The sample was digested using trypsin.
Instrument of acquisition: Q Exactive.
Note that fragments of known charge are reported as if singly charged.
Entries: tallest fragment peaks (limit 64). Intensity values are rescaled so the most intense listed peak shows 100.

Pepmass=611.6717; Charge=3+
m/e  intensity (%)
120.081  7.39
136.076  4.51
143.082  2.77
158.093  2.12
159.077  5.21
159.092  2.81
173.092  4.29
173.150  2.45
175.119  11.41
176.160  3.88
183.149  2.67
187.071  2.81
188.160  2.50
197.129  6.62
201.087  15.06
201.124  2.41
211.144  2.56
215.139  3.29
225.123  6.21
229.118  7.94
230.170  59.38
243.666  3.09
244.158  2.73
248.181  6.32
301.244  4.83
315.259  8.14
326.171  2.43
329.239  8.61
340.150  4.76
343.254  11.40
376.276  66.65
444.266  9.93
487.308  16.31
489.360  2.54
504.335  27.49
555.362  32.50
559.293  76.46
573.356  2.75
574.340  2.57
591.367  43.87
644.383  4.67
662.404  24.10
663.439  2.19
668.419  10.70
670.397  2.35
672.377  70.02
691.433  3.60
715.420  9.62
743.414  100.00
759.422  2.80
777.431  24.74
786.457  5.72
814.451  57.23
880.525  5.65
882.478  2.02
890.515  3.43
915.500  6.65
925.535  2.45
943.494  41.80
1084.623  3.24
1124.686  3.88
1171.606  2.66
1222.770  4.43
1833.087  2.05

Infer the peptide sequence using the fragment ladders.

For precursor m/z 611.6717 and charge 3+: neutral mass 1831.993 Da.

The y ladder begins at 19.018 (water plus a proton) and is read from the C-terminus:
y1 376.276: +357.258 = K(+229.16)
y2 504.335: +128.059 = Q
y3 591.367: +87.032 = S
y4 662.404: +71.037 = A
y5 777.431: +115.027 = D
y6 890.515: +113.084 = L/I
Beyond the last y ion, up to the whole peptide (MH+): 942.49 = a stretch that the mass alone does not identify

The b ions, taken from the N-terminus, build up from a proton (1.007):
b1 329.239: +328.232 = V with the terminal +229.16
b2 444.266: +115.027 = D
b3 559.293: +115.027 = D
b4 672.377: +113.084 = L/I
b5 743.414: +71.037 = A
b6 814.451: +71.037 = A
b7 943.494: +129.043 = E
b9 1171.606: +228.112 = perhaps D + L/I, or E + V, or M + P (order unknown)

Match: (tmt)-VDDLAAELDASQK(tmt), calculated mass 1831.993 Da. The ladders do not distinguish L from I.

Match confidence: 0.99
Interpreted peaks:
mz,ion
143.082,internal-AA
159.077,internal-AS
173.092,internal-AE-28
187.071,internal-DA
201.087,internal-AE
201.124,internal-DL-28
229.118,internal-DL
230.170,tag ion
244.158,y2-17^2+
301.244,a1
329.239,b1
376.276,y1
444.266,b2
487.308,y2-17
504.335,y2
559.293,b3
573.356,y3-18
574.340,y3-17
591.367,y3
644.383,a4
662.404,y4
672.377,b4
715.420,a5
743.414,b5
759.422,y5-18
777.431,y5
786.457,a6
814.451,b6
890.515,y6
915.500,a7
943.494,b7
1171.606,b9